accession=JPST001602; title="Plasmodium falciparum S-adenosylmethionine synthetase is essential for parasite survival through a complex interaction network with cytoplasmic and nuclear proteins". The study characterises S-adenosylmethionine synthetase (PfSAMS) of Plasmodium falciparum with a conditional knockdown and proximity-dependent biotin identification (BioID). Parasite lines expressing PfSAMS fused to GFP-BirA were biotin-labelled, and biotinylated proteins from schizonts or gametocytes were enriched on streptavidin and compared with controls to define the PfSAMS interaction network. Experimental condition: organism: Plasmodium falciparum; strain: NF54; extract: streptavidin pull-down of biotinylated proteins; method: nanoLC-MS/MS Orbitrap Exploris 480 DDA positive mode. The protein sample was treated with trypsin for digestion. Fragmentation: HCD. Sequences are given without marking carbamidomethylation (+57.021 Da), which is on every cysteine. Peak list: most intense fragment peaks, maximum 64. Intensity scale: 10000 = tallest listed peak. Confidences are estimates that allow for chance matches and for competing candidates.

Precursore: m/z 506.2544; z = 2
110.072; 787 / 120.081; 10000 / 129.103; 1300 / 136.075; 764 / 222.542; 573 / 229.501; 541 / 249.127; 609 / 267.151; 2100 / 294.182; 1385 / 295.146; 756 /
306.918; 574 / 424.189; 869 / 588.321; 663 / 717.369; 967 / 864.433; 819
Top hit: FFEFFFK
Assignment confidence: very strong
Mods: none; Molecular formula: C56H66N8O10; Theoretical neutral mass: 1010.4902 Da; Mass error: +4.0 ppm; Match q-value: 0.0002; Measured neutral mass: 1010.494 Da
Peak annotations: [(120.081, "immonium F"), (129.103, "y_1-H2O"), (267.151, "a_2"), (294.182, "y_2"), (295.146, "b_2"), (424.189, "b_3"), (588.321, "y_4"), (717.369, "y_5"), (864.433, "y_6")]